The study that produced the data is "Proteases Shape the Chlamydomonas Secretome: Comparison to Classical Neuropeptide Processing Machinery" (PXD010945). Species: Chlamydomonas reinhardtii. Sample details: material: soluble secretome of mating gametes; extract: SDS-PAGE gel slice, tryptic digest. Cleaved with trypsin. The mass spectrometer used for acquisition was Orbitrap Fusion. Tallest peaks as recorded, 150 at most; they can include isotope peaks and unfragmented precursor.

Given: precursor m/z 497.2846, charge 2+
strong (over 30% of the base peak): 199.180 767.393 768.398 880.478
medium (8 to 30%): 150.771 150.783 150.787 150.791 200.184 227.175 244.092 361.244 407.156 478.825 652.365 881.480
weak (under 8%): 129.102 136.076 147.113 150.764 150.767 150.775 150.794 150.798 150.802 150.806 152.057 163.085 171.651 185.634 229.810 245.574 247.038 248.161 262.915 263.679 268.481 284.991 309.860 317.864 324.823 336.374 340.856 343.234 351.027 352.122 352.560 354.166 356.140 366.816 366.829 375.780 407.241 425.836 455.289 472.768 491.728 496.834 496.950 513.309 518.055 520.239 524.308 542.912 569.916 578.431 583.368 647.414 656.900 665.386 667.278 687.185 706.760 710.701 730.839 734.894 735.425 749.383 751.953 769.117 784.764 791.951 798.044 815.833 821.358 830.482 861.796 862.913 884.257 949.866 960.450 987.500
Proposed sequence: LLDQYLTK [99%]
Modified residues: none; Calculated mass: 992.5542 Da; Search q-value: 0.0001; Protein: PsbP C-terminal domain-containing protein (CHLRE_08g362900v5, A0A2K3DGM6); Species: Chlamydomonas reinhardtii; Precursor neutral mass: 992.555 Da; Residues the ladder does not order: none
Identified fragments:
ion	m/z
y(1)-H2O	129.102
immonium Y	136.076
y(1)	147.113
a(2)	199.180
a(2) iso1	200.184
b(2)	227.175
y(2)	248.161
y(3)-H2O	343.234
y(3)	361.244
internal-DQY	407.156
internal-LDQY	520.239
y(4)	524.308
y(5)	652.365
y(6)-H2O	749.383
y(6)	767.393
y(6) iso1	768.398
y(7)	880.478
y(7) iso1	881.480